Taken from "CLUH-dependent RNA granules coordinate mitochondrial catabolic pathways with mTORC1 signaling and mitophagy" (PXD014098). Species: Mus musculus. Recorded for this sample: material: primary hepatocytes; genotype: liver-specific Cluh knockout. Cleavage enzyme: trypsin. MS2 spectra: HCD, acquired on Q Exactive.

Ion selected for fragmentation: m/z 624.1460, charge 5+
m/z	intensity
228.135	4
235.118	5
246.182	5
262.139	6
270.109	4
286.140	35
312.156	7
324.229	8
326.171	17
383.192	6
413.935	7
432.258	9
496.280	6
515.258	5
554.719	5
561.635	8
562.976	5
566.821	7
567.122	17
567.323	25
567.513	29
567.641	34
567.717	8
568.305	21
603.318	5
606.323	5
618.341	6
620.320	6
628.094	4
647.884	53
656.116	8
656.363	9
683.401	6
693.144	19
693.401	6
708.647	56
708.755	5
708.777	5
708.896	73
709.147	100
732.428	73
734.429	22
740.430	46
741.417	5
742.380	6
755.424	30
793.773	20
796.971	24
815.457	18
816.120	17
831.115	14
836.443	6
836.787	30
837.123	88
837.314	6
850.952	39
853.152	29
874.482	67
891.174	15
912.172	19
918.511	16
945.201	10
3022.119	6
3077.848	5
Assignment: LGDPLLEDTRM(ox)GPLINAPHLERVLGFVK
Estimated confidence: 90%
Not ruled out: none
Theoretical neutral mass: 3115.6852 Da
Error: +2.7 ppm
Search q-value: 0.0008
Organism: Mus musculus
Neutral mass: 3115.694 Da
Identified fragments:
246.18,y2
270.11,GDP internal
286.14,b3
324.23,PLL internal
326.17,DPL internal
383.19,b4
432.26,y11^3+
496.28,b5
567.12,y25^5+
567.32,y25^5+ iso1
647.88,y11^2+
683.40,y12^2+
740.43,y13^2+
755.42,y20^3+
793.77,y21^3+
796.97,y14^2+
836.79,y22^3+
874.48,y23^3+
912.17,y24^3+